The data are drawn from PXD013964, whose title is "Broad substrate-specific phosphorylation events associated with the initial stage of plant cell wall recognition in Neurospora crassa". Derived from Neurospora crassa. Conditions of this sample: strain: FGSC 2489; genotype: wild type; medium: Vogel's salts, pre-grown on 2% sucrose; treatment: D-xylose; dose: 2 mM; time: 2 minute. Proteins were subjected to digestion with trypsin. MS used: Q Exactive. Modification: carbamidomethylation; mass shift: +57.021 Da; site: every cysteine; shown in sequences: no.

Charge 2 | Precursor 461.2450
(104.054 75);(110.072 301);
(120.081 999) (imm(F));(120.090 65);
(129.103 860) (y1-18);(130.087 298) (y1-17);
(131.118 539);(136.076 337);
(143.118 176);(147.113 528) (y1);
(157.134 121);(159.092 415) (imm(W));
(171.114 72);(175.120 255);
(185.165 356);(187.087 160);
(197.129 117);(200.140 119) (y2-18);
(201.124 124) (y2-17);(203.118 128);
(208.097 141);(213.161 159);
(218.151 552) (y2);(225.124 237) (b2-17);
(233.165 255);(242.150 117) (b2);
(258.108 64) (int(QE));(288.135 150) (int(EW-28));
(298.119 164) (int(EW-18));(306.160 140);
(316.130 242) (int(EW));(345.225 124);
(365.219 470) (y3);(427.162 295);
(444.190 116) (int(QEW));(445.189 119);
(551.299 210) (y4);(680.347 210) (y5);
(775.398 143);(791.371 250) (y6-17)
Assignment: LQEWFAK (prob. 0.99)
PTMs: none; Chemical formula: C45H64N10O11; Calculated monoisotopic mass: 920.4756 Da; Error: -0.2 ppm; Intensity explained: 60%; From protein: Inosine triphosphate pyrophosphatase (B20D17.150, Q1K4R6); Position in protein: 181-187; Species: Neurospora crassa; Observed mass: 920.475 Da